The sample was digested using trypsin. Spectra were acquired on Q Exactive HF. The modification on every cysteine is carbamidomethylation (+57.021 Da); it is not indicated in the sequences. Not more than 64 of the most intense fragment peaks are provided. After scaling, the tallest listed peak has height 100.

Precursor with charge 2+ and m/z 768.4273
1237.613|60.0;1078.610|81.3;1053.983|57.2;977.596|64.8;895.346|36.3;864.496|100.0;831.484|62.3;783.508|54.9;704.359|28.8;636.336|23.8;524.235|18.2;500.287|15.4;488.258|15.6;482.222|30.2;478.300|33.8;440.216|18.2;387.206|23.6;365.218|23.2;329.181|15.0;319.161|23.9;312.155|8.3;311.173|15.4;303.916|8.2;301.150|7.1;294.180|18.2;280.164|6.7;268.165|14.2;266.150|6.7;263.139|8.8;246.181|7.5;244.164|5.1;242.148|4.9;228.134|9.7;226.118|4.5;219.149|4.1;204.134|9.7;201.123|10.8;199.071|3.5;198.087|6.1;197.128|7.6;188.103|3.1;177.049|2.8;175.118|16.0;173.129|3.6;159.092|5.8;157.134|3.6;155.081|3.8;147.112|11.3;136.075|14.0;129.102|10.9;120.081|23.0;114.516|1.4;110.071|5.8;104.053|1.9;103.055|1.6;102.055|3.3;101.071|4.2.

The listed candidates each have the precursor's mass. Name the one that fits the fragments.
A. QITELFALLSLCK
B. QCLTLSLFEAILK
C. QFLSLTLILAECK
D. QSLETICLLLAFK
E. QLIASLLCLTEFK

The peptide is QSLETICLLLAFK (D). Looking at matched b and y ions, we get 2 for A, 1 for B, 1 for C, 6 for D and 3 for E.

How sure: confident
Fragment annotation:
* 101.071 = a1
* 102.055 = Imm-E
* 120.081 = Imm-F
* 129.102 = y1-H2O
* 147.112 = y1
* 188.103 = a2
* 198.087 = b2-H2O
* 199.071 = b2-NH3
* 294.180 = y2
* 311.173 = b3-H2O
* 312.155 = b3-NH3
* 329.181 = b3
* 365.218 = y3
* 387.206 = int. ICL
* 440.216 = b4-H2O
* 478.300 = y4
* 500.287 = int. ICLL
* 864.496 = y7